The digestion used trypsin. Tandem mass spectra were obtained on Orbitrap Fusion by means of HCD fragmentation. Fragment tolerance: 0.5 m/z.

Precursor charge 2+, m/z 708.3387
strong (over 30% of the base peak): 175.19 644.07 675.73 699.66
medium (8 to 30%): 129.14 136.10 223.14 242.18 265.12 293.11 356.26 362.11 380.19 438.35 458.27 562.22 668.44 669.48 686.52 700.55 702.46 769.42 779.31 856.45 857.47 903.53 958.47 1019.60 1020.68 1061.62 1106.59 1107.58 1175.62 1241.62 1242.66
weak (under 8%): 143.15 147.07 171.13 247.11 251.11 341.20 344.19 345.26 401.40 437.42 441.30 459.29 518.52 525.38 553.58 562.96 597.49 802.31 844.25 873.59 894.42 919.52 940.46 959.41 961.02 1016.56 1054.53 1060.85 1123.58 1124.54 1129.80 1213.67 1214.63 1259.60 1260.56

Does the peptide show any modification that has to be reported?
Nope.

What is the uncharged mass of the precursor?
1414.663 Da, from (m/z − 1.00728) × 2.

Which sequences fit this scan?
EYSYSTARPWR
Assignment confidence: 99%
Other possibilities: none

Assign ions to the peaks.
y1: 175.19
y3: 458.27
y7: 873.59
y7²⁺: 437.42
y9: 1123.58
y9²⁺: 562.22
y10²⁺: 644.07
b2: 293.11
b3: 380.19
b7: 802.31
b8: 958.47
b10: 1241.62
y2-NH3: 344.19
y3-NH3: 441.30
y4-NH3: 597.49
y5-NH3: 668.44
y6-NH3: 769.42
y7-NH3: 856.45
y8-NH3: 1019.60
y9-NH3: 1106.59
b3-H2O: 362.11
b4-H2O: 525.38
b8-H2O: 940.46
a2: 265.12
a10: 1213.67
p-H2O²⁺: 699.66
imm. Y: 136.10
y3 13C: 459.29
y7-NH3 13C: 857.47
b8 13C: 959.41
y9-NH3 13C: 1107.58
y9 13C: 1124.54
b10 13C: 1242.66

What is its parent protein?
Collagen alpha-1(XVIII) chain (Col18a1, P39061), residues 1540 to 1550.

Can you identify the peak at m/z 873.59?
The ion observed at m/z 873.59 is y7. It represents the last 7 residues (STARPWR), charge 1+.

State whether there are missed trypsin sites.
No missed cleavages.